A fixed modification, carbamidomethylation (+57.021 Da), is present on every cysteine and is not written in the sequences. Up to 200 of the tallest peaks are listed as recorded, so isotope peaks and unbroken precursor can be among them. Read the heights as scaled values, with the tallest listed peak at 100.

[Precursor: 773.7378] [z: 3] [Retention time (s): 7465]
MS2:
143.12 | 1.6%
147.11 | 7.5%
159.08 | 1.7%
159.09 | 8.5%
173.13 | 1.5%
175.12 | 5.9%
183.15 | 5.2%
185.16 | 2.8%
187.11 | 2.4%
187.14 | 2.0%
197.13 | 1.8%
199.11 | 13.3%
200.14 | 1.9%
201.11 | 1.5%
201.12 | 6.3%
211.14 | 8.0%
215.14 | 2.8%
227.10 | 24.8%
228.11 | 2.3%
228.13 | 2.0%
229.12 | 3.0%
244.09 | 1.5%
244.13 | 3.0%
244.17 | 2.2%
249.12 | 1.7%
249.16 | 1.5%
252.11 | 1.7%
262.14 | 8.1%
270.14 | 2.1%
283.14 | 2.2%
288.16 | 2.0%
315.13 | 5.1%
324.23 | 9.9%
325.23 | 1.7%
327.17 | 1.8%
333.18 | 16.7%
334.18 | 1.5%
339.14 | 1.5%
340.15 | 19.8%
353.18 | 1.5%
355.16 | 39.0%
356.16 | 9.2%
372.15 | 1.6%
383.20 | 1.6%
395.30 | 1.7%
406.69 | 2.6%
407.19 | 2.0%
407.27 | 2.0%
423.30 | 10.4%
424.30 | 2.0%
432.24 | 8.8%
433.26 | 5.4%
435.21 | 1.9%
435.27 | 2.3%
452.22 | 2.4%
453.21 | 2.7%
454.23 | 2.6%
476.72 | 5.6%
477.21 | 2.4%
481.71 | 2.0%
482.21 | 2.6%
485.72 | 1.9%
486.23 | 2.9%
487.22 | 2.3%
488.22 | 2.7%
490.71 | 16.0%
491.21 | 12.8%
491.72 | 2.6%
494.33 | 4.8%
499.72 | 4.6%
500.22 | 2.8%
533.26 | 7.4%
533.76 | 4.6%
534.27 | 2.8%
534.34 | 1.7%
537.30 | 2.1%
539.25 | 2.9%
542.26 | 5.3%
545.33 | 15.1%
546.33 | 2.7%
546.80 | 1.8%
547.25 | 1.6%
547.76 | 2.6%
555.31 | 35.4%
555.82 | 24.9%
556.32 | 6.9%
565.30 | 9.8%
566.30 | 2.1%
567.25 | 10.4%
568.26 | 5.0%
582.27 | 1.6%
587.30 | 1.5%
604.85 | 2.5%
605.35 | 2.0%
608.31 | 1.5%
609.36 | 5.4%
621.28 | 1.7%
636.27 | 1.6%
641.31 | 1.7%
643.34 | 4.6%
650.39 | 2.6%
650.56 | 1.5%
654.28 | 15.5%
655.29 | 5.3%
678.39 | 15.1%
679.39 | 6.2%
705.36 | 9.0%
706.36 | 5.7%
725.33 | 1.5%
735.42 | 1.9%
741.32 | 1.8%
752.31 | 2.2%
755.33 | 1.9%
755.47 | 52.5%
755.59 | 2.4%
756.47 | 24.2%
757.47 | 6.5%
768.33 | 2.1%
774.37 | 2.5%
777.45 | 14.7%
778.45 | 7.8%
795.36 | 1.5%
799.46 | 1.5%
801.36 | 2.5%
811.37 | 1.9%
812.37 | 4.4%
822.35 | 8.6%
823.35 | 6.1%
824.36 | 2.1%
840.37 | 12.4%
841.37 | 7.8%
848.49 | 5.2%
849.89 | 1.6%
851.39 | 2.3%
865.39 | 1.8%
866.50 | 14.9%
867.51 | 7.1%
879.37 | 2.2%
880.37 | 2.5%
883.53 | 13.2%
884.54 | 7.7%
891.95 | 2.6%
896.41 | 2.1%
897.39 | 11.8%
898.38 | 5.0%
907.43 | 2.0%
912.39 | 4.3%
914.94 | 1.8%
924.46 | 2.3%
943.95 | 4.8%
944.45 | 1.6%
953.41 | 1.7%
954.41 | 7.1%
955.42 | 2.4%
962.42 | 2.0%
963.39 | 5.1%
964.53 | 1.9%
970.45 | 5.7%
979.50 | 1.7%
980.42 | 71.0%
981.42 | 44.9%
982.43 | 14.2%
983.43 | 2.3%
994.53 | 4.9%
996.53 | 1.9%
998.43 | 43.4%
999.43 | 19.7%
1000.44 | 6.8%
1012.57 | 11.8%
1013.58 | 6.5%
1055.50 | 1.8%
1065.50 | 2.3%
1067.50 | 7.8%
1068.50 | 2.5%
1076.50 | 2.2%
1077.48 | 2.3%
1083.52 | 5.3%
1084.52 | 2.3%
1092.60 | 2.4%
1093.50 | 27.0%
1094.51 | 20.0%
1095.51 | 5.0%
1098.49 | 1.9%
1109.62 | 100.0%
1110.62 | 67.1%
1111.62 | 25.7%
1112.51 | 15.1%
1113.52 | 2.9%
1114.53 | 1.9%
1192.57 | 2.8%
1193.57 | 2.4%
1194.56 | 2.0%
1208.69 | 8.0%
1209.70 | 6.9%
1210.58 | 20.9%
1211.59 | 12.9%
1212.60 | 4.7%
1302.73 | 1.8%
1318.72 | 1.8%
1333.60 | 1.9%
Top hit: DLSHNSWGTIVPEQPILVADK
Est. probability: 0.99
Elemental formula: C104H163N27O33 | Calculated monoisotopic mass: 2318.1907 Da | Bonds covered: 17 of 20 | Protein match: Xanthine dehydrogenase molybdopterin binding subunit (B9G79_06135, A0A1Z3N6T1) | Protein positions: 69-89 | Measured neutral mass: 2318.192 Da | Residues whose order the peaks leave open: D1-L2, S3-H4, P15-I16
Ion assignments:
  147.11 y1+
  262.14 y2+
  333.18 y3+
  432.24 y4+
  545.33 y5+
  755.47 y7+
  883.53 y8+
  1012.57 y9+
  1109.62 y10+
  555.31 y10++
  1208.69 y11+
  604.85 y11++
  229.12 b2+
  453.21 b4+
  567.25 b5+
  654.28 b6+
  840.37 b7+
  897.39 b8+
  998.43 b9+
  499.72 b9++
  1210.58 b11+
  244.13 y2-H2O+
  866.50 y8-NH3+
  433.26 y8-H2O++
  1092.60 y10-NH3+
  546.80 y10-NH3++
  636.27 b6-H2O+
  822.35 b7-H2O+
  879.37 b8-H2O+
  980.42 b9-H2O+
  490.71 b9-H2O++
  1093.50 b10-H2O+
  547.25 b10-H2O++
  1192.57 b11-H2O+
  201.12 a2+
  288.16 a3+
  539.25 a5+
  812.37 a7+
  159.08 int. GT
  183.15 int. PI-CO
  187.14 int. TI-CO
  197.13 int. VP
  199.11 int. PE-CO
  211.14 int. PI
  215.14 int. TI
  227.10 int. PE
  252.11 int. HN
  324.23 int. PIL
  339.14 int. SHN
  355.16 int. PEQ
  423.30 int. PILV
  452.22 int. PEQP
  494.33 int. PILVA
  565.30 int. PEQPI
  609.36 int. PILVAD
  159.09 imm. W
  228.11 int. PE M+1
  325.23 int. PIL M+1
  334.18 y3+ M+1
  356.16 int. PEQ M+1
  424.30 int. PILV M+1
  491.21 b9-H2O++ M+1
  491.72 b9-H2O++ M+2
  500.22 b9++ M+1
  546.33 y5+ M+1
  555.82 y10++ M+1
  556.32 y10++ M+2
  566.30 int. PEQPI M+1
  605.35 y11++ M+1
  655.29 b6+ M+1
  756.47 y7+ M+1
  757.47 y7+ M+2
  823.35 b7-H2O+ M+1
  824.36 b7-H2O+ M+2
  841.37 b7+ M+1
  867.51 y8-NH3+ M+1
  884.54 y8+ M+1
  981.42 b9-H2O+ M+1
  982.43 b9-H2O+ M+2
  983.43 b9-H2O+ M+3
  999.43 b9+ M+1
  1000.44 b9+ M+2
  1013.58 y9+ M+1
  1094.51 b10-H2O+ M+1
  1095.51 b10-H2O+ M+2
  1110.62 y10+ M+1
  1111.62 y10+ M+2
  1193.57 b11-H2O+ M+1
  1194.56 b11-H2O+ M+2
  1209.70 y11+ M+1
  1211.59 b11+ M+1
  1212.60 b11+ M+2

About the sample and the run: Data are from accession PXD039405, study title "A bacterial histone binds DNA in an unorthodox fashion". The enzyme used for digestion was trypsin. Fragmentation method: HCD.